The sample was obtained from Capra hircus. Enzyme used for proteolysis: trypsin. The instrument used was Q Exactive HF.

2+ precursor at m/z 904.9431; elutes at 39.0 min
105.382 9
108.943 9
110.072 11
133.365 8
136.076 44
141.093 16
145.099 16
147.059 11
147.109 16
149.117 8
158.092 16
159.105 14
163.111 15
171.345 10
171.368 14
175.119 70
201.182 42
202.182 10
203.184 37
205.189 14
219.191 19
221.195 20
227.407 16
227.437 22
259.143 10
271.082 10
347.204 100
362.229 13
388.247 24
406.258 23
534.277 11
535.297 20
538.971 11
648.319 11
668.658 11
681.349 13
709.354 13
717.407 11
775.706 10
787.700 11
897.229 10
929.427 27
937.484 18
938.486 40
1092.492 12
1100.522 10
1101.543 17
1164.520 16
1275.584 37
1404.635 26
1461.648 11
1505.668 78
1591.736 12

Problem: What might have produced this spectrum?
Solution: (itraq8)-TEC(pam)YGYALADATR
Posterior probability: 90%

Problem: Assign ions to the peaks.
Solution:
m/z 136.076: immonium Y
m/z 158.092: y1-NH3
m/z 175.119: y1
m/z 259.143: y2-NH3
m/z 347.204: y3
m/z 406.258: b1
m/z 535.297: b2
m/z 681.349: a3
m/z 709.354: b3
m/z 929.427: b5
m/z 937.484: y9
m/z 1092.492: b6
m/z 1100.522: y10

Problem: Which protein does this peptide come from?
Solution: Serine/threonine-protein phosphatase (A0A8C2R9H4), residues 102 to 114; the same sequence is also encoded elsewhere (other genes: 4).

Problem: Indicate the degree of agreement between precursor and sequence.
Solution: That is an error of -0.1 ppm, since the calculated m/z is 904.9432.